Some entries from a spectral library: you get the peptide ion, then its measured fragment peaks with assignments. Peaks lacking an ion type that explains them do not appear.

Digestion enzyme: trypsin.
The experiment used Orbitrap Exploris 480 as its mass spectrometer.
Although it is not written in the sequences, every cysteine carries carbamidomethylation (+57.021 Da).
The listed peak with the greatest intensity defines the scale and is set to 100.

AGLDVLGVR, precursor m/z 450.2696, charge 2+
(175.119, 16) = y1;
(286.139, 7) = int. GLD;
(331.209, 22) = y3;
(357.177, 7) = b4;
(444.293, 47) = y4;
(543.361, 48) = y5;
(658.388, 100) = y6;
(771.473, 12) = y7;
(828.494, 23) = y8
Confidence: near certain

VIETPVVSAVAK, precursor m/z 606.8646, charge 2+
(129.102, 8) = y1-H2O;
(185.165, 84) = a2;
(213.160, 34) = b2;
(296.197, 6) = int. PVV;
(342.202, 9) = b3;
(454.266, 9) = int. PVVSA;
(475.287, 15) = y5;
(553.337, 8) = int. PVVSAV;
(574.356, 17) = y6;
(673.423, 7) = y7;
(770.476, 100) = y8;
(871.524, 38) = y9;
(982.560, 15) = y10-H2O;
(1000.562, 47) = y10
Confidence: near certain